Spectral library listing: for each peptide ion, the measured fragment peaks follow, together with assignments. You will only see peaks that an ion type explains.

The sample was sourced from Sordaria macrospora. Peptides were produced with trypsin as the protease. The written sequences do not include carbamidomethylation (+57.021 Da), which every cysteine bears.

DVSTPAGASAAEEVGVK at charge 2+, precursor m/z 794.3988
Mz 129.10 Int 0.394 (y1-H2O)
Mz 130.09 Int 0.059 (y1-NH3)
Mz 147.11 Int 0.121 (y1)
Mz 187.11 Int 0.573 (a2)
Mz 215.10 Int 0.534 (b2)
Mz 226.12 Int 0.074 (internal-PAG)
Mz 284.12 Int 0.402 (b3-H2O)
Mz 297.16 Int 0.076 (internal-PAGA)
Mz 302.14 Int 0.071 (b3)
Mz 303.20 Int 0.037 (y3)
Mz 357.18 Int 0.034 (internal-STPA)
Mz 385.17 Int 0.250 (b4-H2O)
Mz 402.27 Int 0.071 (y4)
Mz 531.32 Int 0.043 (y5)
Mz 593.31 Int 0.191 (y13++)
Mz 660.35 Int 0.086 (y6)
Mz 731.39 Int 0.038 (y7)
Mz 802.42 Int 0.046 (y8)
Mz 889.46 Int 0.396 (y9)
Mz 960.50 Int 0.051 (y10)
Mz 1017.51 Int 0.416 (y11)
Mz 1088.55 Int 0.065 (y12)
Mz 1168.60 Int 0.059 (y13-NH3)
Mz 1185.61 Int 0.786 (y13)
Mz 1186.62 Int 1.000 (y13 isotope)
Confidence: near certain, 99%

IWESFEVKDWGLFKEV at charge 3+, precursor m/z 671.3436
Mz 159.09 Int 0.647 (imm(W))
Mz 229.12 Int 0.422 (y2-H2O)
Mz 247.13 Int 0.041 (y2)
Mz 272.18 Int 1.000 (a2)
Mz 300.17 Int 0.795 (b2)
Mz 346.14 Int 0.158 (internal-ESF-H2O)
Mz 357.21 Int 0.045 (y3-H2O)
Mz 359.14 Int 0.082 (internal-DWG)
Mz 364.15 Int 0.214 (internal-ESF)
Mz 375.22 Int 0.497 (y3)
Mz 403.16 Int 0.066 (internal-WES)
Mz 405.21 Int 0.156 (internal-FKE)
Mz 429.21 Int 0.082 (b3)
Mz 493.20 Int 0.198 (internal-ESFE)
Mz 522.29 Int 0.243 (y4)
Mz 561.30 Int 0.038 (y9++)
Mz 692.40 Int 0.157 (y6)
Mz 792.41 Int 0.053 (y13++)
Mz 856.93 Int 0.126 (y14++)
Mz 878.48 Int 0.289 (y7)
Mz 941.46 Int 0.040 (y15-NH3++)
Mz 975.50 Int 0.151 (y8-H2O)
Mz 993.49 Int 0.213 (y8)
Mz 1103.59 Int 0.118 (y9-H2O)
Mz 1104.58 Int 0.163 (y9-NH3)
Mz 1121.58 Int 0.165 (y9)
Mz 1220.66 Int 0.248 (y10)
Mz 1349.69 Int 0.147 (y11)
Mz 1496.78 Int 0.063 (y12)
Confidence: near certain, 99%

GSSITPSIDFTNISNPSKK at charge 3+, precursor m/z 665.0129
Mz 145.06 Int 0.045 (b2)
Mz 147.11 Int 0.063 (y1)
Mz 157.10 Int 0.057 (internal-PS-CO)
Mz 167.08 Int 0.059 (internal-PS-H2O)
Mz 171.11 Int 0.057 (internal-TP-CO)
Mz 173.13 Int 0.315 (internal-SI-CO)
Mz 185.09 Int 0.133 (internal-PS)
Mz 187.14 Int 0.022 (internal-IT-CO)
Mz 199.11 Int 0.067 (internal-TP)
Mz 201.12 Int 0.141 (internal-SI)
Mz 214.08 Int 0.277 (b3-H2O)
Mz 215.14 Int 0.077 (internal-IT)
Mz 216.10 Int 0.022 (internal-TN)
Mz 216.13 Int 0.020 (internal-SK)
Mz 232.09 Int 0.046 (b3)
Mz 268.13 Int 0.076 (internal-TPS-H2O)
Mz 275.21 Int 0.042 (y2)
Mz 280.17 Int 0.060 (internal-PSI-H2O)
Mz 284.16 Int 0.045 (internal-SIT-H2O)
Mz 286.14 Int 0.036 (internal-TPS)
Mz 298.18 Int 0.028 (internal-PSI)
Mz 302.17 Int 0.073 (internal-SIT)
Mz 313.19 Int 0.189 (internal-PSK)
Mz 316.15 Int 0.027 (internal-SID)
Mz 327.17 Int 0.108 (b4-H2O)
Mz 362.24 Int 0.019 (y3)
Mz 399.23 Int 0.031 (internal-SITP)
Mz 413.20 Int 0.218 (internal-PSID)
Mz 418.23 Int 0.030 (a5)
Mz 428.21 Int 0.082 (b5-H2O)
Mz 441.28 Int 0.028 (y4-H2O)
Mz 446.22 Int 0.068 (b5)
Mz 459.29 Int 0.400 (y4)
Mz 494.78 Int 0.020 (y9++)
Mz 560.27 Int 0.040 (internal-PSIDF)
Mz 568.30 Int 0.022 (y10++)
Mz 573.33 Int 0.121 (y5)
Mz 625.82 Int 0.040 (y11++)
Mz 660.37 Int 0.481 (y6)
Mz 682.36 Int 0.062 (y12++)
Mz 716.87 Int 0.025 (y13-H2O++)
Mz 725.87 Int 0.091 (y13++)
Mz 773.45 Int 0.136 (y7)
Mz 774.41 Int 1.000 (y14++)
Mz 815.92 Int 0.077 (y15-H2O++)
Mz 816.41 Int 0.052 (y15-NH3++)
Mz 824.93 Int 0.541 (y15++)
Mz 870.46 Int 0.037 (y8-NH3)
Mz 887.49 Int 0.291 (y8)
Mz 971.50 Int 0.027 (y9-NH3)
Mz 988.55 Int 0.333 (y9)
Mz 1135.62 Int 0.330 (y10)
Mz 1233.63 Int 0.029 (y11-NH3)
Mz 1250.64 Int 0.673 (y11)
Mz 1363.73 Int 0.161 (y12)
Mz 1450.75 Int 0.202 (y13)
Mz 1529.79 Int 0.251 (y14-H2O)
Mz 1547.79 Int 0.075 (y14)
Confidence: near certain, 99%